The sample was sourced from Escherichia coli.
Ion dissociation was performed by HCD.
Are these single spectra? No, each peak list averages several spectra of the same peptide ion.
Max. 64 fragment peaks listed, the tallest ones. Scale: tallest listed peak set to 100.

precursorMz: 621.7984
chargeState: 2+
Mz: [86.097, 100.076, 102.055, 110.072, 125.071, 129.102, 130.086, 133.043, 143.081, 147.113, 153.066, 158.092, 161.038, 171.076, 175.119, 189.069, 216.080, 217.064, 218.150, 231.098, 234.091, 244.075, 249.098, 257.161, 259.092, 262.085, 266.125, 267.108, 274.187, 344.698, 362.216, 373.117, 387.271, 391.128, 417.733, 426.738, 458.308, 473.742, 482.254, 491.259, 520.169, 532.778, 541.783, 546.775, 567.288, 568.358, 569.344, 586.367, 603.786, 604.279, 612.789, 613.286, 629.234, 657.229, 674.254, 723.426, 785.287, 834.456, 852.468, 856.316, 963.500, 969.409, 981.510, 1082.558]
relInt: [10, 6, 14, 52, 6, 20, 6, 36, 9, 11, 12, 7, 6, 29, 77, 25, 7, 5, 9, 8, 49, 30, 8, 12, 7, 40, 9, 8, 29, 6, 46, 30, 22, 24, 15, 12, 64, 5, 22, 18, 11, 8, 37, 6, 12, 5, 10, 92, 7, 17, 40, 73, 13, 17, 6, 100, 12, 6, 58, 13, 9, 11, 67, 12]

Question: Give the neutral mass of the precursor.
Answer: Take the m/z, subtract 1.00728, multiply what remains by 2, and you get 1241.582 Da.

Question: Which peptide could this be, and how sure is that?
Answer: C(cam)TEEHQAIVR
P(correct): 99%

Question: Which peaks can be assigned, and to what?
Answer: [(175.12, "y1 +R"), (274.19, "y2 +V"), (387.27, "y3 +I"), (458.31, "y4 +A"), (586.37, "y5 +Q"), (723.43, "y6 +H"), (362.22, "y6(2+)"), (852.47, "y7 +E"), (426.74, "y7(2+)"), (981.51, "y8 +E"), (491.26, "y8(2+)"), (1082.56, "y9 +T"), (541.78, "y9(2+)"), (262.09, "b2 +C(cam)T"), (391.13, "b3 +E"), (520.17, "b4 +E"), (657.23, "b5 +H"), (785.29, "b6 +Q"), (969.41, "b8 +AI"), (158.09, "y1-NH3"), (257.16, "y2-NH3"), (569.34, "y5-NH3"), (834.46, "y7-H2O"), (417.73, "y7-H2O(2+)"), (963.50, "y8-H2O"), (482.25, "y8-H2O(2+)"), (532.78, "y9-H2O(2+)"), (244.08, "b2-H2O"), (373.12, "b3-H2O"), (133.04, "a1"), (234.09, "a2"), (629.23, "a5"), (612.79, "p-H2O(2+)"), (613.29, "p-NH3(2+)"), (231.10, "internal-TE"), (249.10, "internal-EH-H2O"), (259.09, "internal-EE"), (266.13, "internal-HQ"), (267.11, "internal-EH"), (86.10, "immonium L/I"), (102.06, "immonium E"), (110.07, "immonium H")]

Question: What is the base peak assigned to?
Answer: m/z 723.426 is labelled y6, which refers to the last 6 residues (HQAIVR), charge 1+.

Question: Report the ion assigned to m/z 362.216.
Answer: At m/z 362.216: y6(2+), corresponding to the last 6 residues (HQAIVR), charge 2+.

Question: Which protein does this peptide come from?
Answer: Uncharacterized protein YggL (yggL, P38521), residues 77 to 86.